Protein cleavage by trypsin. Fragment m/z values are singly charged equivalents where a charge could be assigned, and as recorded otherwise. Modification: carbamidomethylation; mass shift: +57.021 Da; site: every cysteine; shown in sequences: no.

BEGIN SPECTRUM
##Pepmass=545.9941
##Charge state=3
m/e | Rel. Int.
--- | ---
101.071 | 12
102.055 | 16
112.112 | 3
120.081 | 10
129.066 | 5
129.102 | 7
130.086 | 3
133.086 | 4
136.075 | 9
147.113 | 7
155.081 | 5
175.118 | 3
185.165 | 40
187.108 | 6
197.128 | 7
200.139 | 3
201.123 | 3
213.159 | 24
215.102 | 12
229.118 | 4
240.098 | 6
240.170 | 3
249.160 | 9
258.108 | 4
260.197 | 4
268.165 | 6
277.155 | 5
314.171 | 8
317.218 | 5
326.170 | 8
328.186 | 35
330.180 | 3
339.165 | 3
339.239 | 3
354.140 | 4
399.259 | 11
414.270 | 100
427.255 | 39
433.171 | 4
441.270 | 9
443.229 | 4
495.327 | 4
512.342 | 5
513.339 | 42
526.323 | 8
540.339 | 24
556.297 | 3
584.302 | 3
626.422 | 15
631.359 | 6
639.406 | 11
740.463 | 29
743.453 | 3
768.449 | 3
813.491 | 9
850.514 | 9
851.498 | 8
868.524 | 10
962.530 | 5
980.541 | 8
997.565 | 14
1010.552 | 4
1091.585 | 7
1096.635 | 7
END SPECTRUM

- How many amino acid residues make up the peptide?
  The peptide has 15 residues.

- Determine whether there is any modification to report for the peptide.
  No modification to report.

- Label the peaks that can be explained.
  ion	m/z
y1 +K	147.113
y2 +I	260.197
y3 +G	317.218
y4 +P	414.270
y5 +V	513.339
y6 +I	626.422
y7 +N	740.463
y8 +Q	868.524
y9 +E	997.565
y10 +V	1096.635
b2 +IV	213.159
b3 +D	328.186
b4 +V	427.255
b5 +L	540.339
b6 +V	639.406
b7 +E	768.449
b9 +QN	1010.552
y1-H2O	129.102
y1-NH3	130.086
y8-NH3	851.498
y9-NH3	980.541
a2	185.165
a4	399.259
a5	512.342
int. PG	155.081
int. VD-CO	187.108
int. VP	197.128
int. VE-CO	201.123
int. VD	215.102
int. VE	229.118
int. EQ-H2O	240.098
int. EQ	258.108
int. PGI	268.165
int. VDV	314.171
int. VLVE	441.270
imm Q	101.071
imm E	102.055

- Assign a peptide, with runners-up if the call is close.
  IVDVLVEQNIVPGIK (99%)